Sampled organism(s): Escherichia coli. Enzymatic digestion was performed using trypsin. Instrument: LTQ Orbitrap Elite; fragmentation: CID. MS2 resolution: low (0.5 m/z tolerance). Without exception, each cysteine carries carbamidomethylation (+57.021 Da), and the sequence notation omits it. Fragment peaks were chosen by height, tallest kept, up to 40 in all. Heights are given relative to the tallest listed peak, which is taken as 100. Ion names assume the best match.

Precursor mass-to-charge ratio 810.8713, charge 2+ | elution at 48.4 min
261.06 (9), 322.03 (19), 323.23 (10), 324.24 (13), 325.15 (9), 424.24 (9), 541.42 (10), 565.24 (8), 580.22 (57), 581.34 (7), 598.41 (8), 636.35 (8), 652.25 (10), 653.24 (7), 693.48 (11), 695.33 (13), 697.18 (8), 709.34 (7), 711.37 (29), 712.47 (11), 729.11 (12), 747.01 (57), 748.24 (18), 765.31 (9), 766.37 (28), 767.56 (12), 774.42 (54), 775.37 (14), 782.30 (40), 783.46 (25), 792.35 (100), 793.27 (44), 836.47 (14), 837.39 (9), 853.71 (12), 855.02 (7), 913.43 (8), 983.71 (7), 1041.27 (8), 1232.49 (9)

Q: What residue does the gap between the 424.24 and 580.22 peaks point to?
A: The separation is 155.98, consistent with arginine (R) at residue mass 156.10.

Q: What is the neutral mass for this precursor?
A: First m/z − 1.00728, then × 2: 1619.728 Da.

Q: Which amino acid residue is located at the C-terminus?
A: Lysine (K).

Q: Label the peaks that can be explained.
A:
y2 +NK 261.06
y3 +Y 424.24
y4 +R 580.22
y5 +D 695.33
y6 +A 766.37
y10 1232.49
y12++ +PY 747.01
y13++ +A 782.30
b10 1041.27
y7-NH3 836.47
y4 isotope 581.34
y6 isotope 767.56

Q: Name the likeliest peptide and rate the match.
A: GAPYSYESADRYNK (99%)

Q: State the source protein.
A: Apolipoprotein N-acyltransferase (lnt, Q8XBK2), residues 322 to 335.

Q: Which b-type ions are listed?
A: b10.

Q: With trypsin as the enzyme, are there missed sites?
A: Missed sites: 1, after R11.

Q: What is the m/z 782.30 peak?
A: Peak at m/z 782.30, assigned y13++: the last 13 residues (APYSYESADRYNK), charge 2+.